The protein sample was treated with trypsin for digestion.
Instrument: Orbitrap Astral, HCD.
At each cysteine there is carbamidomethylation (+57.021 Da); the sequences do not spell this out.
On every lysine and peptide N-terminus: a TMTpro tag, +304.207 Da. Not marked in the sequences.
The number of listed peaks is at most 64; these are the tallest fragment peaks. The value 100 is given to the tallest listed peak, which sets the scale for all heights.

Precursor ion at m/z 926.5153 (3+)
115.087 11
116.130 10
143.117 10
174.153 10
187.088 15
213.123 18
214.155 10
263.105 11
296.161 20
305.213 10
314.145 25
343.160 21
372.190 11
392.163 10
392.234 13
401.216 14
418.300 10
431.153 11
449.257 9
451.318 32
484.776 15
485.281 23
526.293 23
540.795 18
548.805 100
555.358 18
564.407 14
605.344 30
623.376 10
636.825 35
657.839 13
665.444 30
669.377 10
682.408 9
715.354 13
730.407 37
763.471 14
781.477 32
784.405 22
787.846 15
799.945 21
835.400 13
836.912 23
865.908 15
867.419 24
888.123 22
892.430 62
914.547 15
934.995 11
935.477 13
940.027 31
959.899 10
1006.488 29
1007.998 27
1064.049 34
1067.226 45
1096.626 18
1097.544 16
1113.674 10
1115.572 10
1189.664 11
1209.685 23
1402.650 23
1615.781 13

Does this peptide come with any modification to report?
No, there is none to report.

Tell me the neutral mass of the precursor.
The value is 2776.524 Da, the product of (m/z − 1.00728) and 3.

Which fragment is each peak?
451.32,y1
564.41,y2
665.44,y3
418.30,b1
555.36,b2
392.23,b4++
449.26,b5++
484.78,b6++
1096.63,b7
548.81,b7++
1209.69,b8
605.34,b8++
314.15,int(NAQ)
343.16,int(DIN)
305.21,cleaved tag

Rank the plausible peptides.
LHDINAQLVEDQGFLDTLK (99%)